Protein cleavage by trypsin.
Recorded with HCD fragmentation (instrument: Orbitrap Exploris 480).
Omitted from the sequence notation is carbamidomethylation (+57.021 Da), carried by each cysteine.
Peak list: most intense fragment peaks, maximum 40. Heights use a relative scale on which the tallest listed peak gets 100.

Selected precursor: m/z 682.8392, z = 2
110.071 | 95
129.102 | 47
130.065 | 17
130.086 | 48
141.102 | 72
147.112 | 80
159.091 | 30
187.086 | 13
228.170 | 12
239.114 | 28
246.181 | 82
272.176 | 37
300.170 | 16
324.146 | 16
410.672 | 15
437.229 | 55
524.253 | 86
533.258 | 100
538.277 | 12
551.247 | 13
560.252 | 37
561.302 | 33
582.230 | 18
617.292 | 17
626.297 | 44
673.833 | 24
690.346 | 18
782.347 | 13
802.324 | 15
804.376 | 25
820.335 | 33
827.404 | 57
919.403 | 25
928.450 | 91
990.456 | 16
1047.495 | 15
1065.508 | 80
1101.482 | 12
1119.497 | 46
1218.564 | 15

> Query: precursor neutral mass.
Mass (neutral) 1363.664 Da, computed as (m/z − 1.00728) × 2.

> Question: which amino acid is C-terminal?
K, that is, lysine.

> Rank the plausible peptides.
LWHTHEWEVK
Est. probability: 0.99

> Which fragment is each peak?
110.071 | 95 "immonium H"
129.102 | 47 "y1-H2O"
130.065 | 17 "?"
130.086 | 48 "y1-NH3"
141.102 | 72 "?"
147.112 | 80 "y1"
159.091 | 30 "immonium W"
187.086 | 13 "?"
228.170 | 12 "y2-H2O"
239.114 | 28 "internal HT"
246.181 | 82 "y2"
272.176 | 37 "a2"
300.170 | 16 "b2"
324.146 | 16 "internal WH"
410.672 | 15 "?"
437.229 | 55 "b3"
524.253 | 86 "y8-H2O^2+"
533.258 | 100 "y8^2+"
538.277 | 12 "b4"
551.247 | 13 "b8-H2O^2+"
560.252 | 37 "b8^2+"
561.302 | 33 "y4"
582.230 | 18 "internal HEWE"
617.292 | 17 "y9-H2O^2+"
626.297 | 44 "y9^2+"
673.833 | 24 "precursor-H2O^2+"
690.346 | 18 "y5"
782.347 | 13 "?"
802.324 | 15 "?"
804.376 | 25 "b6"
820.335 | 33 "?"
827.404 | 57 "y6"
919.403 | 25 "?"
928.450 | 91 "y7"
990.456 | 16 "b7"
1047.495 | 15 "y8-H2O"
1065.508 | 80 "y8"
1101.482 | 12 "b8-H2O"
1119.497 | 46 "b8"
1218.564 | 15 "b9"

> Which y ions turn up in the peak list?
y1, y2, y4, y5, y6, y7, y8 and y9.

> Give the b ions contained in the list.
b2, b3, b4, b6, b7, b8 and b9.

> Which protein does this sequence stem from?
BnaCnng52000D protein (BnaCnng52000D, A0A078JJ04, Brassica napus), residues 111 to 120; number of other genes with the same peptide: 4.

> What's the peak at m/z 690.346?
For m/z 690.346, the assignment is y5: the last 5 residues (EWEVK), charge 1+.